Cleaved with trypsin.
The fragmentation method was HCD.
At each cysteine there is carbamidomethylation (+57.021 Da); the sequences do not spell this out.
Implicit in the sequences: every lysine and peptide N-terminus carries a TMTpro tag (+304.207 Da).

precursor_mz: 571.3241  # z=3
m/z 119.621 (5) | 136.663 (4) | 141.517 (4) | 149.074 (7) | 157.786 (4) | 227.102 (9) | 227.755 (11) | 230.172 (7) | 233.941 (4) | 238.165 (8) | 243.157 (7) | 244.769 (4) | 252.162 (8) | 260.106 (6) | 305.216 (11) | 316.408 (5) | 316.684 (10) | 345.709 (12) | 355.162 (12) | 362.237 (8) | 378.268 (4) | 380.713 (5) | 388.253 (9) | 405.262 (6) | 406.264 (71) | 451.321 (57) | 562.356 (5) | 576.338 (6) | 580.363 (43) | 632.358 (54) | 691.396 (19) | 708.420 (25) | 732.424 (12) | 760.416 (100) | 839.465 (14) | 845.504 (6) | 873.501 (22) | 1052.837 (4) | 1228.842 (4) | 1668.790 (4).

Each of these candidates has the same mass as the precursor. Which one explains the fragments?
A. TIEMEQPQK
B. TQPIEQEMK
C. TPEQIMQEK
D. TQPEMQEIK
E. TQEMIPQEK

Answer: C, TPEQIMQEK. Matching b and y ions: 2 for A, 4 for B, 8 for C, 3 for D and 4 for E.

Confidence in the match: 0.99
Explained peaks: 760.42 [b4]; 406.26 [b1]; 451.32 [y1]; 632.36 [b3]; 580.36 [y2]; 708.42 [y3]; 873.50 [b5]; 691.40 [y3-NH3]; 839.47 [y4]; 345.71 [y3-H2O²⁺]; 732.42 [a4]; 355.16 [int(PEQ)]; 305.22 [tag ion]; 227.10 [int(PE)]; 845.50 [a5]; 260.11 [int(MQ)]; 562.36 [y2-H2O]; 378.27 [a1]